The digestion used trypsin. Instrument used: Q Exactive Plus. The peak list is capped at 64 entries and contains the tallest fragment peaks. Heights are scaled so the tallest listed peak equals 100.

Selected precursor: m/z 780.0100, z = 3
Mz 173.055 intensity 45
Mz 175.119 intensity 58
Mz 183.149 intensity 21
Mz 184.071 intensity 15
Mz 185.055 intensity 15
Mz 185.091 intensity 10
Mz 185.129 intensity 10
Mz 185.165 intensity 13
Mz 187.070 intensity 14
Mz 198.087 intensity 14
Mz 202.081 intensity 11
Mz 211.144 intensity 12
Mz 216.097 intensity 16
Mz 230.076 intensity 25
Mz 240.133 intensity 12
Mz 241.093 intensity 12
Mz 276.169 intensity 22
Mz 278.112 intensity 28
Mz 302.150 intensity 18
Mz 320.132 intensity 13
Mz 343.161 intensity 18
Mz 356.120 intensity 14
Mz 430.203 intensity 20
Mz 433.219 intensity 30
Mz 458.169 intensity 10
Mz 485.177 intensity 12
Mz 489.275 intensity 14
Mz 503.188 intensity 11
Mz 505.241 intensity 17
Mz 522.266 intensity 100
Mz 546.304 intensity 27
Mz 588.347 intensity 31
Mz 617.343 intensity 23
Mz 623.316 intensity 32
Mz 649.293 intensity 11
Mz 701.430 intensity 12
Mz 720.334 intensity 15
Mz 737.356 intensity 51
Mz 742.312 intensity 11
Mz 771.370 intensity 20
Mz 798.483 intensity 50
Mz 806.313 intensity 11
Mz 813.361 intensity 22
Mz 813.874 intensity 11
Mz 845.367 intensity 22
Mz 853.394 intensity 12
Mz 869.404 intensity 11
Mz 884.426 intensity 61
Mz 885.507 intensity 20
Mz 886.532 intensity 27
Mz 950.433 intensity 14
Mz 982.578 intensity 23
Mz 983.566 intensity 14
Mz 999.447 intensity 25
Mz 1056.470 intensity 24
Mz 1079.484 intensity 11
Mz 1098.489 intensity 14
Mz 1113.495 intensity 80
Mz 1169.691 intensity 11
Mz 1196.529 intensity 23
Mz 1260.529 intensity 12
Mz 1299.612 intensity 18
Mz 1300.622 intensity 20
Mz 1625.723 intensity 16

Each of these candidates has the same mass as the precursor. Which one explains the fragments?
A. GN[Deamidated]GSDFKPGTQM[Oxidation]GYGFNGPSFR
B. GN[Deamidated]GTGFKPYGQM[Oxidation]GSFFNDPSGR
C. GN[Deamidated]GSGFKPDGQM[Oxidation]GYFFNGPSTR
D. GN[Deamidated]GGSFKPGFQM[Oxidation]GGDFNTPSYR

Pick D, GN[Deamidated]GGSFKPGFQM[Oxidation]GGDFNTPSYR. The b and y ions that match come to 3 for A, 3 for B, 6 for C and 14 for D.

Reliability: very likely, 95%
Marked peaks:
- 173.055: b2
- 175.119: y1
- 185.091: int(PS)
- 198.087: int(NT-H2O)
- 202.081: a3
- 216.097: int(NT)
- 230.076: b3
- 276.169: int(FK)
- 302.150: int(PGF)
- 356.120: b5-H2O
- 503.188: b6-H2O
- 505.241: y4-NH3
- 522.266: y4
- 623.316: y5
- 649.293: b7
- 720.334: y6-NH3
- 737.356: y6
- 845.367: y15^2
- 884.426: y7
- 950.433: b10
- 999.447: y8
- 1056.470: y9
- 1113.495: y10
- 1196.529: y11-CH4SO
- 1260.529: y11
- 1625.723: y15-CH4SO